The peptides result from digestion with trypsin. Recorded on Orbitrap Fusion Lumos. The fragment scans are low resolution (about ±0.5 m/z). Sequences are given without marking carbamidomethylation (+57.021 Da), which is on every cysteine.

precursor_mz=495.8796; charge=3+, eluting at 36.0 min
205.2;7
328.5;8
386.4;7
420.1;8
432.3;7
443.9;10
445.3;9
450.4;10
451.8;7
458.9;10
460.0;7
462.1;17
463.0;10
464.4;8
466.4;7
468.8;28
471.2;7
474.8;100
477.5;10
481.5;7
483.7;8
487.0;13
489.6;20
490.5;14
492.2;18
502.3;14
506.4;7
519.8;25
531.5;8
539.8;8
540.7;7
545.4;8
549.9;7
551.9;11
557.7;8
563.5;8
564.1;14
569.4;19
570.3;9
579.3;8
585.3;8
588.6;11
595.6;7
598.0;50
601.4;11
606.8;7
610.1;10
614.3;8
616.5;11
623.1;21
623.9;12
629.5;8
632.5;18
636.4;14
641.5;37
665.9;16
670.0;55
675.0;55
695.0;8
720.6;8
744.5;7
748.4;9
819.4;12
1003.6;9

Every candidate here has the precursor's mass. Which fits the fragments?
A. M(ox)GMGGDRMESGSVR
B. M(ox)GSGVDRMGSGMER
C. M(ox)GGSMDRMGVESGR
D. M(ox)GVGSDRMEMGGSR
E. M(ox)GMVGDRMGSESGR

(B)
Per candidate, the matched b and y ions number 6 for A, 11 for B, 6 for C, 8 for D and 6 for E.

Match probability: 99%
What each peak is:
mz,ion
205.2,b2
445.3,b9-H2O++
462.1,y8++
492.2,y4
519.8,y9++
569.4,y10++
579.3,y5
598.0,y11++
636.4,y6
641.5,y12++
670.0,y13++